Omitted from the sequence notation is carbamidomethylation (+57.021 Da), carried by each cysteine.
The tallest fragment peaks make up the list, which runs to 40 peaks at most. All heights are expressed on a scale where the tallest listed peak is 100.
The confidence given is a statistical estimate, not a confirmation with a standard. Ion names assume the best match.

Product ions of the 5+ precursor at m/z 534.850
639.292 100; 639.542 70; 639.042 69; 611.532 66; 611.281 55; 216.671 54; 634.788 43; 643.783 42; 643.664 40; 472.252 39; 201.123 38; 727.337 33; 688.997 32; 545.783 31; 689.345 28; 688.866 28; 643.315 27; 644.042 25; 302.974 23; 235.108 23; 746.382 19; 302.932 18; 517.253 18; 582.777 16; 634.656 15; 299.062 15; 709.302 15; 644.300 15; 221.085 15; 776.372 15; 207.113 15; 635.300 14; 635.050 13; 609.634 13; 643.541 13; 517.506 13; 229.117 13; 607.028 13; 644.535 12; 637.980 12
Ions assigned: 201.123 (a(2)); 229.117 (b(2)); 472.252 (y(8)²⁺); 545.783 (y(9)²⁺); 609.634 (y(15)³⁺); 643.315 (y(16)³⁺); 688.997 (y(17)³⁺); 709.302 (b(12)²⁺); 727.337 (y(18)³⁺); 776.372 (y(19)³⁺)
Suggested sequence: VEDFDHTSRESNYFGLSPEERR [0.90]
Modified residues: none
Molecular formula: C114H168N34O41
Calculated mass: 2669.2106 Da
Matched intensity: 22%
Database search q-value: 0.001
From protein: OTU domain-containing protein 4 (OTUD4, Q01804)
Protein's organism: Homo sapiens
Measured neutral mass: 2669.214 Da
Stretches of unproven order: V1-E2, S8-N12, G15-R22

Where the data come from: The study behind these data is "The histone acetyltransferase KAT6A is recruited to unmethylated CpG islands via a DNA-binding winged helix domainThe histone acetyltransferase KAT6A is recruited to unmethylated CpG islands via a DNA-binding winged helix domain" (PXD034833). Taxonomy: Homo sapiens. Sample details: strain: HEK293; material: cells; extract: FLAG immunoprecipitation. Proteolysis was carried out with trypsin. Recorded with HCD fragmentation (instrument: Q Exactive HF).